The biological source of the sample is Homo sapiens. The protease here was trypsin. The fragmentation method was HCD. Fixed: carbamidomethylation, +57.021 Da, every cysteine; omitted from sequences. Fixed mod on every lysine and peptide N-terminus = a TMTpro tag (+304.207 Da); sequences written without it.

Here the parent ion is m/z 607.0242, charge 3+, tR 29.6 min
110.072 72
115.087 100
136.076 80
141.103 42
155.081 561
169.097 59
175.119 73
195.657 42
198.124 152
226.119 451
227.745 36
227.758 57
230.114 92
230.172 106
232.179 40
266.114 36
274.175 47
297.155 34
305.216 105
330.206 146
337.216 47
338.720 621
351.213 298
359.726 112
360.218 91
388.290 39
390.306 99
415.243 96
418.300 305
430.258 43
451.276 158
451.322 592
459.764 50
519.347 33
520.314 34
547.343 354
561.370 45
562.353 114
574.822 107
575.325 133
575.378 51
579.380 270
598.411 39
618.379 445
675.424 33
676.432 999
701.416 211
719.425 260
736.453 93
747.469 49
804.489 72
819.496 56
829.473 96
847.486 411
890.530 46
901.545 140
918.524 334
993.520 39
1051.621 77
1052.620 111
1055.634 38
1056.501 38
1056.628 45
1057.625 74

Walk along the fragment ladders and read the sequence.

The uncharged mass of the precursor at m/z 607.0242 (3+) is 1818.051 Da.

y series read C-terminus first; origin at water plus a proton (19.018):
y1 451.322: +432.304 = K(+304.21)
y2 579.380: +128.058 = Q
y3 676.432: +97.052 = P
y4 747.469: +71.037 = A
y5 804.489: +57.020 = G
y6 901.545: +97.056 = P
How far from the last y ion to MH+? 917.51 = a gap that this step does not resolve

b series from the N-terminal end, starting value H+ (1.007):
b1 418.300: +417.293 = L/I with the terminal +304.21
b2 547.343: +129.043 = E
b3 618.379: +71.036 = A
b4 719.425: +101.046 = T
b5 847.486: +128.061 = Q
b6 918.524: +71.038 = A

Assigned peptide IEATQAPGAPQK, theoretical mass 1818.050 Da. Note that the steps do not separate L from I.

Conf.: near certain
Fragment annotation: {"y3": 676.432, "y3++": 338.720, "y1": 451.322, "internal-PG": 155.081, "internal-PQ": 226.119, "b3": 618.379, "b5": 847.486, "b2": 547.343, "b6": 918.524, "b1": 418.300, "y2": 579.380, "b4": 719.425, "b4-H2O": 701.416, "y6++": 451.276, "internal-PQ-CO": 198.124, "y3-NH3++": 330.206, "y6": 901.545, "y2-NH3": 562.353, "intact tag": 305.216, "a1": 390.306, "b5-H2O": 829.473, "internal-TQ": 230.114, "y5": 804.489, "internal-AP": 169.097, "a5": 819.496, "y4": 747.469, "a6": 890.530, "y2-H2O": 561.370, "internal-AP-CO": 141.103, "internal-QAP": 297.155, "a2": 519.347}